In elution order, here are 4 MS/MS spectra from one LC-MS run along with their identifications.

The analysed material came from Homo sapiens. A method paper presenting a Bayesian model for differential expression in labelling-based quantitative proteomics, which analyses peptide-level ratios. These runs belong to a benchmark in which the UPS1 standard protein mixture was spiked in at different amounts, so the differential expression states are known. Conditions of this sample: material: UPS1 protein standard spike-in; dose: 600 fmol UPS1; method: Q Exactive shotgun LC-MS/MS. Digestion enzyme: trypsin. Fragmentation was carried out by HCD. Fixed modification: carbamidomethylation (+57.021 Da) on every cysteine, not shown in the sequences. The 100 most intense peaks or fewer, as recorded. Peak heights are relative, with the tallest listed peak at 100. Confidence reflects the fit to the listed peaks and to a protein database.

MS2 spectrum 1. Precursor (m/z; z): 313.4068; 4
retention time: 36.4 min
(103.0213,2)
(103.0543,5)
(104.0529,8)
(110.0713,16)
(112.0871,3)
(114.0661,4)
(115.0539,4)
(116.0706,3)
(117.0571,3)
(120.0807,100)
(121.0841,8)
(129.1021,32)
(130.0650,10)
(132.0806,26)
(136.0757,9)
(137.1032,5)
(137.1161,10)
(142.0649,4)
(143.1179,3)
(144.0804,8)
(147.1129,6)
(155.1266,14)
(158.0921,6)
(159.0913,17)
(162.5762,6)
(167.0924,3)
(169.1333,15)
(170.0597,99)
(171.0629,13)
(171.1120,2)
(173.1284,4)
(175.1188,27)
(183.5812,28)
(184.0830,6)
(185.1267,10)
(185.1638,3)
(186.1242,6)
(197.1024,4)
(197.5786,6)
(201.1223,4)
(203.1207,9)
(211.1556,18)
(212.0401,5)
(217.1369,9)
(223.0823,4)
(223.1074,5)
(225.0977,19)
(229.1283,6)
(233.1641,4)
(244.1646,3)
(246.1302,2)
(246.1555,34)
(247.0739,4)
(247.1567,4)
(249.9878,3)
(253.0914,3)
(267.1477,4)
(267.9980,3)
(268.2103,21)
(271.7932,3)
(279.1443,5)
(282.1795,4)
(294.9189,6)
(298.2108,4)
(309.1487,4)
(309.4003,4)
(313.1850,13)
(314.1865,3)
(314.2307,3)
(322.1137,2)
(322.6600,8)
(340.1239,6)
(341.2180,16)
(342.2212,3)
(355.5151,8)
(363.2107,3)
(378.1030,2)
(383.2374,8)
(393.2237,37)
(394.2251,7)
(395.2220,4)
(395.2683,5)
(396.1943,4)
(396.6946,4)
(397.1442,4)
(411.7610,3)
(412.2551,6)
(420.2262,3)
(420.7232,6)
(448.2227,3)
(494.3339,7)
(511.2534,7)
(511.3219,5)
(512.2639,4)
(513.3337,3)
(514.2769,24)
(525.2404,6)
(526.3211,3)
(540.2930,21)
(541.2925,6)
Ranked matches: {"WSHDGKFFAR": "99%"}
Elemental formula: C59H79N17O14; Protein: Eukaryotic translation initiation factor 3 subunit B (EIF3B, P55884); Taxon: Homo sapiens; Order taken from the database: S2-H3, G5-K6
Matched peaks: H immonium at 110.0713 | R-NH3 immonium at 112.0871 | F immonium at 120.0807 | F immonium+i at 121.0841 | y1-NH3 at 158.0921 | W immonium at 159.0913 | y1 at 175.1188 | y2-NH3 at 229.1283 | y2 at 246.1555 | y2+i at 247.1567 | precursor-NH3⁴⁺ at 309.1487 | precursor-NH3⁴⁺+i at 309.4003 | int(SHD-H2O) at 322.1137 | int(SHD) at 340.1239 | y9³⁺ at 355.5151 | y6²⁺ at 363.2107 | y3 at 393.2237 | y3+i at 394.2251 | int(SHDG) at 397.1442 | y7²⁺ at 420.7232 | int(DGKF) at 448.2227 | y4 at 540.2930 | y4+i at 541.2925

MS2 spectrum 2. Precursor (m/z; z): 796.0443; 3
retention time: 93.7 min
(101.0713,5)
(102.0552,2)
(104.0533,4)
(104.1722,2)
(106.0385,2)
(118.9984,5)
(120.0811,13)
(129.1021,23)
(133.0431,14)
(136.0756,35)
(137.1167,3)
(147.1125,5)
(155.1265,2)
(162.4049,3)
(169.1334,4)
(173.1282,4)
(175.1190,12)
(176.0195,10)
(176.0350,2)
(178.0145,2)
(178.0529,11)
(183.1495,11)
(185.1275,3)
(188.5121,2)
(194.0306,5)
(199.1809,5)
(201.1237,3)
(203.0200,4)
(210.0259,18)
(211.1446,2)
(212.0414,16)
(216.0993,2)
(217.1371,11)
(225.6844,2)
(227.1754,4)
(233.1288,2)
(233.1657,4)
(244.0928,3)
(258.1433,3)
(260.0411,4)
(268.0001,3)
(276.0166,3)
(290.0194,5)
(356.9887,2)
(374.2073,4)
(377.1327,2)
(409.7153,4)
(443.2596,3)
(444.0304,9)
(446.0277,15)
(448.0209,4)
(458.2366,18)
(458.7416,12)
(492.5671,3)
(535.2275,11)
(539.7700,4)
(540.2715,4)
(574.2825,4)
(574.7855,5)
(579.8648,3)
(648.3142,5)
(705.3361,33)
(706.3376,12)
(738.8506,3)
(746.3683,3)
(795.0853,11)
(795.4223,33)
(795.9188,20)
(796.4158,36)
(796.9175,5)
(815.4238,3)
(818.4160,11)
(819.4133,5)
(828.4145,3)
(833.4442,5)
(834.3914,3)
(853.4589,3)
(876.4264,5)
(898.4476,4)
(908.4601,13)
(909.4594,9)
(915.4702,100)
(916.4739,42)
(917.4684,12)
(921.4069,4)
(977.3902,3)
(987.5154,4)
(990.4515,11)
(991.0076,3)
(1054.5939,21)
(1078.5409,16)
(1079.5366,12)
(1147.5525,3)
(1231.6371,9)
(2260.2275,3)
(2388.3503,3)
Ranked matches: {"IFKGCNIENACYPLGICAER picked at isotope +1": "90%"}
Elemental formula: C102H161N29O31S3; Protein: Cytidine deaminase (CDA, P32320); Taxon: Homo sapiens; Order taken from the database: I1-I7, E8-A10, C17-E19
Matched peaks: E immonium at 102.0552 | F immonium at 120.0811 | C(cam) immonium at 133.0431 | Y immonium at 136.0756 | y1 at 175.1190 | int(PL-CO) at 183.1495 | int(PL) at 211.1446 | int(EN-CO) at 216.0993 | a2 at 233.1657 | int(EN) at 244.0928 | int(YPL) at 374.2073 | y7²⁺ at 409.7153 | y8²⁺ at 458.2366 | y8²⁺+i at 458.7416 | y4 at 535.2275 | y9²⁺ at 539.7700 | y9²⁺+i at 540.2715 | b10²⁺ at 574.2825 | b10²⁺+i at 574.7855 | y5 at 648.3142 | y6 at 705.3361 | y6+i at 706.3376 | b7-H2O at 815.4238 | y7 at 818.4160 | y7+i at 819.4133 | b7 at 833.4442 | y8-NH3 at 898.4476 | y8 at 915.4702 | y8+i at 916.4739 | y9 at 1078.5409 | y9+i at 1079.5366 | b10 at 1147.5525

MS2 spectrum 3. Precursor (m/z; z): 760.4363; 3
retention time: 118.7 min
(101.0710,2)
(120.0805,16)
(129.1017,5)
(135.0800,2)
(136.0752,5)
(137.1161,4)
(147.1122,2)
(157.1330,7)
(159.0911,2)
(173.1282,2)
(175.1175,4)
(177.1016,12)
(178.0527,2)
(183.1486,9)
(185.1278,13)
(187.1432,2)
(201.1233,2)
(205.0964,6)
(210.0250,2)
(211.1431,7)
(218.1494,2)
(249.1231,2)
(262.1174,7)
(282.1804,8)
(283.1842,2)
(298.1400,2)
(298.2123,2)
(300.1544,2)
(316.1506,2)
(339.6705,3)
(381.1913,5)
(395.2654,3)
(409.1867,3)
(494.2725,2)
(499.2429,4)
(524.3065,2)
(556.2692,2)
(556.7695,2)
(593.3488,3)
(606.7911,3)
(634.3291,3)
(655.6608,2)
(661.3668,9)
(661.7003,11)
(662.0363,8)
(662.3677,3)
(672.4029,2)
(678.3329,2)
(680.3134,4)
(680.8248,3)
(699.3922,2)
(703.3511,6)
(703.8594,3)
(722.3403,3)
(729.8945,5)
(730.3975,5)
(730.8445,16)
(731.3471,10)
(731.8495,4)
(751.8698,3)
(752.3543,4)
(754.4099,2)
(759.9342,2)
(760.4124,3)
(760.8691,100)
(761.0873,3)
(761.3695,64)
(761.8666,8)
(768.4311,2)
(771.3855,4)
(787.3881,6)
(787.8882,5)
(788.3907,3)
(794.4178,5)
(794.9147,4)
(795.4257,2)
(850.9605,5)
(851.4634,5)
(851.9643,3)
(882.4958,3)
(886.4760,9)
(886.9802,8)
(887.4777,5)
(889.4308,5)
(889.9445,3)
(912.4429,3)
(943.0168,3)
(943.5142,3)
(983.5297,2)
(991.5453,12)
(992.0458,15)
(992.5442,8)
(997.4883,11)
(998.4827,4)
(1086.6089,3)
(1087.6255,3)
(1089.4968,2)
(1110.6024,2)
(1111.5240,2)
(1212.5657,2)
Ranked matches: {"ALIPLALEGTDVGQTKAAQALAK": "99%"}
Elemental formula: C101H175N27O32; Protein: Protein unc-45 homolog A (UNC45A, Q9H3U1); Taxon: Homo sapiens; Order taken from the database: A1-L2, G9-D11, V12-K16, A17-L21
Matched peaks: Q immonium at 101.0710 | y1-H2O at 129.1017 | y1 at 147.1122 | a2 at 157.1330 | b2 at 185.1278 | y2-NH3 at 201.1233 | y2 at 218.1494 | int(PLA) at 282.1804 | int(PLA)+i at 283.1842 | int(TDV-H2O) at 298.1400 | b3 at 298.2123 | int(LEG) at 300.1544 | int(TDV) at 316.1506 | b4 at 395.2654 | int(PLALE) at 524.3065 | y12²⁺ at 593.3488 | y20³⁺ at 661.3668 | y20³⁺+i at 661.7003 | y20³⁺+2i at 662.0363 | y20³⁺+3i at 662.3677 | y7 at 672.4029 | y15²⁺ at 729.8945 | y15²⁺+i at 730.3975 | y16²⁺ at 794.4178 | y16²⁺+i at 794.9147 | y17²⁺ at 850.9605 | y17²⁺+i at 851.4634 | y17²⁺+2i at 851.9643 | y18²⁺ at 886.4760 | y18²⁺+i at 886.9802 | y18²⁺+2i at 887.4777 | y19²⁺ at 943.0168 | y19²⁺+i at 943.5142 | y20²⁺ at 991.5453 | y20²⁺+i at 992.0458 | y20²⁺+2i at 992.5442

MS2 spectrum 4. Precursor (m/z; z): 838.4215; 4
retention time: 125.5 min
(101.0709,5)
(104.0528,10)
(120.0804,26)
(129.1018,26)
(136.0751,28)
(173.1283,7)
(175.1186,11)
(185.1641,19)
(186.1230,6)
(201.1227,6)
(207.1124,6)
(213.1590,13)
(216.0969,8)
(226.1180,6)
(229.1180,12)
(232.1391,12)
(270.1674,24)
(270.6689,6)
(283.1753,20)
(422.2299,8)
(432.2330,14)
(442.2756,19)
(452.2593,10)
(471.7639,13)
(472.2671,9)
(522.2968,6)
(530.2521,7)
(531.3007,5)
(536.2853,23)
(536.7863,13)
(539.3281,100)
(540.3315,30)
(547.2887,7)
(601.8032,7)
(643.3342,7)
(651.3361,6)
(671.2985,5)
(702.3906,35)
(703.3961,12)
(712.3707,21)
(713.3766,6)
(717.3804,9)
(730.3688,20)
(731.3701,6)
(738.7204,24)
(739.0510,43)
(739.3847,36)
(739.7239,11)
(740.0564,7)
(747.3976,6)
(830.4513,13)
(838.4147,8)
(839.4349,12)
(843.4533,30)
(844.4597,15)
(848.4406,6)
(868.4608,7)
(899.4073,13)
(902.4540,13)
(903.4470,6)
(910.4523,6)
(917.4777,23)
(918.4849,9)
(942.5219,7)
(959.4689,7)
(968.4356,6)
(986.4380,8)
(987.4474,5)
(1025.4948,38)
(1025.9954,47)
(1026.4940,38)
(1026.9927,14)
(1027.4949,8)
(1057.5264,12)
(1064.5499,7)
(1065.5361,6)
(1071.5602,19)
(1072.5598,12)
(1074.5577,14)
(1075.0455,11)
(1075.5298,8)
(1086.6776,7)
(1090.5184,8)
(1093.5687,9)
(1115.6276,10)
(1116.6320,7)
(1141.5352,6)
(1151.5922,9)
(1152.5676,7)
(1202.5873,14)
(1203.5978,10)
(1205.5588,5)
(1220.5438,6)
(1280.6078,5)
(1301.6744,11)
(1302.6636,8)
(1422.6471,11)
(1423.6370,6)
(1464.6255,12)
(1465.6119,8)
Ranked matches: {"SLKSGDAAIVEMVPGKPMCVESFSQYPPLGR": "99%"}
Elemental formula: C147H236N38O45S3; Protein: Elongation factor 1-alpha 2 (EEF1A2, Q05639); Taxon: Homo sapiens; Order taken from the database: S1-L2, K3-A8, P14-V20, P28-L29
Matched peaks: Q immonium at 101.0709 | M immonium at 104.0528 | F immonium at 120.0804 | Y immonium at 136.0751 | a2 at 173.1283 | y1 at 175.1186 | int(IV-CO) at 185.1641 | int(GK) at 186.1230 | b2 at 201.1227 | int(IV) at 213.1590 | int(SQ) at 216.0969 | int(VE) at 229.1180 | y2 at 232.1391 | y5²⁺ at 270.1674 | y5²⁺+i at 270.6689 | int(PGK) at 283.1753 | b9²⁺ at 422.2299 | y4 at 442.2756 | b10²⁺ at 471.7639 | b10²⁺+i at 472.2671 | y5-NH3 at 522.2968 | b11²⁺ at 536.2853 | b11²⁺+i at 536.7863 | y5 at 539.3281 | y5+i at 540.3315 | b12²⁺ at 601.8032 | b13²⁺ at 651.3361 | int(PGKPMC) at 671.2985 | y6 at 702.3906 | y6+i at 703.3961 | b8 at 730.3688 | b8+i at 731.3701 | y7 at 830.4513 | precursor⁴⁺ at 838.4147 | b9 at 843.4533 | b9+i at 844.4597 | y8 at 917.4777 | y8+i at 918.4849 | b10 at 942.5219 | y18²⁺ at 1025.4948 | y18²⁺+i at 1025.9954 | y18²⁺+2i at 1026.4940 | y18²⁺+3i at 1026.9927 | y9 at 1064.5499 | b11 at 1071.5602 | b11+i at 1072.5598 | y10 at 1151.5922 | y11 at 1280.6078 | b13 at 1301.6744